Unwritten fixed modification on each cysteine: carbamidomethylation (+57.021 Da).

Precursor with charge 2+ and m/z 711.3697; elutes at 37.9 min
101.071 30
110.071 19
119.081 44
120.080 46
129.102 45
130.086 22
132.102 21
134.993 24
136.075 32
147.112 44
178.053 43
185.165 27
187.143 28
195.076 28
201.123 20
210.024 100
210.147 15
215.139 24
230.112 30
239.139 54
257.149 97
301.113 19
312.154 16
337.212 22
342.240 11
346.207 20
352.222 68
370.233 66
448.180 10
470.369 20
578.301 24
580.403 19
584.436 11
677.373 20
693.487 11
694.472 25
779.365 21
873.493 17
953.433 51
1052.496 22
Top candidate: [+42.0106]-ITLVSSGSGTMGAAK
Confidence: confident
Mods: acetylation on the N-terminus
Elemental formula: C59H104N16O22S
Theoretical neutral mass: 1420.7232 Da
Mass error: +1.2 ppm
Matched intensity: 49%
Bonds covered: 7 of 14
Taxon: Homo sapiens
Order not shown by the fragments: I1-T2, G7-G9, T10-M11, G12-A14
Explained peaks:
129.102: y1-H2O
130.086: y1-NH3
147.112: y1
187.143: internal TL-CO
201.123: y2-NH3
215.139: internal TL
239.139: b2-H2O
257.149: b2
342.240: a3
346.207: y4
352.222: b3-H2O
370.233: b3
578.301: y6
779.365: y9
953.433: y11
1052.496: y12

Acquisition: The sample comes from Homo sapiens. Recorded for this sample: run type: fraction series; material: post-mortem brain tissue; clinical group: dementia; fraction: ERLIC fraction 06. Proteins were subjected to digestion with trypsin. The data were collected using HCD fragmentation.